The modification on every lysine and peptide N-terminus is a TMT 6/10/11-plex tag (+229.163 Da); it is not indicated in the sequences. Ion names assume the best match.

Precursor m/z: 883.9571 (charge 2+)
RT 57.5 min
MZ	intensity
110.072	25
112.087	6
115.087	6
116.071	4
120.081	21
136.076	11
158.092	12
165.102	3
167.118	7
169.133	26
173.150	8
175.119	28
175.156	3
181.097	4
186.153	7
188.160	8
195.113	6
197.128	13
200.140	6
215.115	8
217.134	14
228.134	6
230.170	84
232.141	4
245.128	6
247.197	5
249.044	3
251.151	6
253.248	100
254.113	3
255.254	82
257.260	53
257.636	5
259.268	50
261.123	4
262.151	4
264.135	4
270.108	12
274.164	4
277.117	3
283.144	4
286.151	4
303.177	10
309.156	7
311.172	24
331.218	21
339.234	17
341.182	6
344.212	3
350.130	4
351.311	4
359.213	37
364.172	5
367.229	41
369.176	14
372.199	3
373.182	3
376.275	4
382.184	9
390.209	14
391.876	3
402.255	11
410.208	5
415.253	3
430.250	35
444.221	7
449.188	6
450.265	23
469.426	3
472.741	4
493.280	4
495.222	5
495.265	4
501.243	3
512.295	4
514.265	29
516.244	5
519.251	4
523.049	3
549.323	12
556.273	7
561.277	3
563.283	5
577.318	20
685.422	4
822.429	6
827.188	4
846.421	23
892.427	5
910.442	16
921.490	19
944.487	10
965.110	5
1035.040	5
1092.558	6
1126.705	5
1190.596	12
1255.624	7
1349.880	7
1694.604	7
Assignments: 175.119 [y1 +R]; 262.151 [y2 +S]; 512.295 [y4 +LH]; 822.429 [y6 +FY]; 921.490 [y7 +V]; 1190.596 [y10 +PGD]; 359.213 [b1 +E]; 430.250 [b2 +A]; 577.318 [b3 +F]; 846.421 [b6 +PGD]; 1092.558 [b8 +VF]; 1255.624 [b9 +Y]; 158.092 [y1-NH3]; 382.184 [y3-NH3]; 495.265 [y4-NH3]; 331.218 [a1]; 402.255 [a2]; 549.323 [a3]; 270.108 [int. PGD]; 369.176 [int. PGDV]; 410.208 [int. VFY]; 501.243 [int. YLHS]; 516.244 [int. PGDVF]; 110.072 [immonium H]; 112.087 [immonium R-NH3]; 120.081 [immonium F]; 136.076 [immonium Y]; 230.170 [intact tag]
Peptide call: EAFPGDVFYLHSR
Confidence in the match: 0.99
Monoisotopic mass: 1765.8991 Da; Stretches of unproven order: P4-D6, L10-H11

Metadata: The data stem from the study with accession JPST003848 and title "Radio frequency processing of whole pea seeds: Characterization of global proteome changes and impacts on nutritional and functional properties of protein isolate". Species of origin: Lathyrus oleraceus subsp. oleraceus. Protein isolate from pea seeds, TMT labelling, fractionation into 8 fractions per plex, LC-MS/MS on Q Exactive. Conditions of this sample: material: seed protein isolate. Peptides were produced with trypsin as the protease. Instrument: Q Exactive.